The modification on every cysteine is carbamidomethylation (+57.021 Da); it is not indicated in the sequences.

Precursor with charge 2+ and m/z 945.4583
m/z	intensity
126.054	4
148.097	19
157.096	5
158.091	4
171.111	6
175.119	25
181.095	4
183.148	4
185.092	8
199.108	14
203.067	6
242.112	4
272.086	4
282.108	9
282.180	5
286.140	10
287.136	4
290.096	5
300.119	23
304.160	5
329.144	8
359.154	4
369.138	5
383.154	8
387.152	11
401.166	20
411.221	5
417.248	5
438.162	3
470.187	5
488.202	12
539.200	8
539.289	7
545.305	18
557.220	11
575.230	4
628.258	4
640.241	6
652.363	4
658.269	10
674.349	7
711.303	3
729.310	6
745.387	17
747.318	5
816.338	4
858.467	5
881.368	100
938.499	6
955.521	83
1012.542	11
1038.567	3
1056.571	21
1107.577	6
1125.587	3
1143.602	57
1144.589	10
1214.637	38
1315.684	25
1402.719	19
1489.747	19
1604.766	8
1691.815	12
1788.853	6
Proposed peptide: unknown

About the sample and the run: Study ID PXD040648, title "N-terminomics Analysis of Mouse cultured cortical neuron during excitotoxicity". Origin (species): Mus musculus. The study asks which neuronal proteins are proteolytically processed during glutamate-induced excitotoxicity, using N-terminomics (TAILS) on cultured mouse cortical neurons. Untreated neurons and neurons treated with 100 µM glutamate, with or without 20 µM calpeptin, for 30 or 240 min were differentially dimethyl-labelled and combined 1:1, in three biological replicates. These runs appear to be fractions of a calpeptin plus glutamate, 240 min, replicate 3 mix. RIPA lysates, acetone precipitation, reduction/alkylation, light/heavy formaldehyde dimethylation, 1:1 mixing, trypsin digestion, polyglycerol-aldehyde negative selection of N-terminal peptides (TAILS), SDB-RPS desalting, fractionation, LC-MS/MS on LTQ-Orbitrap. Sample conditions: strain: C57BL/6; material: primary cortical neurons (embryonic, 7 days in vitro); medium: neurobasal medium with B27; extract: N-terminal peptide enrichment (TAILS); fraction: fraction 1. Protein digestion was performed with trypsin. Spectra were acquired by HCD fragmentation; the instrument was LTQ Orbitrap.